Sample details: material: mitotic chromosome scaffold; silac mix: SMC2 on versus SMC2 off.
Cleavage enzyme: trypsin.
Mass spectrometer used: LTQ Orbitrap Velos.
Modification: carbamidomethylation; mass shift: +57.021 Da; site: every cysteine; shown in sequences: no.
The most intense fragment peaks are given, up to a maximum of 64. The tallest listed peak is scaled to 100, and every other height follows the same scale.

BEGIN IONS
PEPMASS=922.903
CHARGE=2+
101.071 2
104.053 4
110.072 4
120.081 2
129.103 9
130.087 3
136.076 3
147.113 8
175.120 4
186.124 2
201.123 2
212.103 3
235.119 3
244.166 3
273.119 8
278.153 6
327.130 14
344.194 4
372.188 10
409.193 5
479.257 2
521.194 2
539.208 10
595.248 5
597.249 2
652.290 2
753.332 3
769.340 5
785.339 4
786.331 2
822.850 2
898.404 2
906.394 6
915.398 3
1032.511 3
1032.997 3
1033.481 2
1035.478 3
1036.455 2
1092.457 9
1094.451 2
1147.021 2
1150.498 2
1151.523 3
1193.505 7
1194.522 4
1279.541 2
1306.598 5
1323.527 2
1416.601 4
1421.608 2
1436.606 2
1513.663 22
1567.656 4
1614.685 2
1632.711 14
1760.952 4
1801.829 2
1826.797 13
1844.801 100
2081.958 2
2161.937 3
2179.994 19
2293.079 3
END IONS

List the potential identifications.
[-17.0265]-QTPNDLTGEHSCIMMK
Probability: 0.99

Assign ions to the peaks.
immonium Q	101.071
immonium M	104.053
immonium H	110.072
y1-H2O	129.103
y1-NH3	130.087
y1	147.113
y2	278.153
internal PND	327.130
y3	409.193
b5-H2O	521.194
b5	539.208
y10^2+	597.249
b6	652.290
b7	753.332
y6	769.340
y7	906.394
y9	1092.457
y10	1193.505
y11	1306.598
b12	1323.527
y12	1421.608
b13	1436.606
b14	1567.656
y14-H2O	1614.685
y14	1632.711
prec	1844.801

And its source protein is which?
RNA cytidine acetyltransferase (NAT10, A0A8V1A820), residues 735 to 750.

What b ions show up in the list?
b5, b6, b7, b12, b13 and b14.